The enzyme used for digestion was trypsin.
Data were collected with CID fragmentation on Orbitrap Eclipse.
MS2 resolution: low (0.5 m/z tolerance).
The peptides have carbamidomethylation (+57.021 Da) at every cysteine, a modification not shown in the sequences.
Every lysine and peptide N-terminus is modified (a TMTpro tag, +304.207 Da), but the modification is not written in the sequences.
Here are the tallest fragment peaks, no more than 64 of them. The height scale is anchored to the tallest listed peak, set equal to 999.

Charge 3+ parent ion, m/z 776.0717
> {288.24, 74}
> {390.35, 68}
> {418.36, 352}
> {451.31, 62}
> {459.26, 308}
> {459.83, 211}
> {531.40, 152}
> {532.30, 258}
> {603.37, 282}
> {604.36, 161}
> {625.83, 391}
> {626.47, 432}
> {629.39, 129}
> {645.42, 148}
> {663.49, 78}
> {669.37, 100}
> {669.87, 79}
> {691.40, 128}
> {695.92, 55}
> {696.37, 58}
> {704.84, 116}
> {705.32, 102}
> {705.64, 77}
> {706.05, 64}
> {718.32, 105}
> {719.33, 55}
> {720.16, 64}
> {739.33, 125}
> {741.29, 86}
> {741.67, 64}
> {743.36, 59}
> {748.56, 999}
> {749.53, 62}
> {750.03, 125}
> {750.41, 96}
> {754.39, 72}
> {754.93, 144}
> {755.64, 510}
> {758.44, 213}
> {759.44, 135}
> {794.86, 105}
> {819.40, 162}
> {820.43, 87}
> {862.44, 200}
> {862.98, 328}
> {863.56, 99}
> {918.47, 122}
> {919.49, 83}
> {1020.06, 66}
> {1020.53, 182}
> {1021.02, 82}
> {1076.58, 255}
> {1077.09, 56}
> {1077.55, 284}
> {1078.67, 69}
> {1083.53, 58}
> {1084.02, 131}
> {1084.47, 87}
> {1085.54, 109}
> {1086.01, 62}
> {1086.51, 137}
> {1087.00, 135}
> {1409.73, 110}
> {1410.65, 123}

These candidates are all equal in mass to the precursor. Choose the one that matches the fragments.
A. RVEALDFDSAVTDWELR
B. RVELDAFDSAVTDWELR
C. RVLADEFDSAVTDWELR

(B)
Matched b and y ions by option: 14 for A, 17 for B and 14 for C.

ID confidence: 0.99
Annotated peaks: 288.24 y2; 603.37 y4; 718.32 y5; 819.40 y6; 918.47 y7; 1409.73 y12; 459.26 b5(2+); 625.83 b8(2+); 669.37 b9(2+); 704.84 b10(2+); 862.44 b13(2+); 1020.06 b15(2+); 695.92 b10-18(2+); 532.30 a2; 1076.58 y9 or b16(2+); 719.33 y5 M+1; 820.43 y6 M+1; 919.49 y7 M+1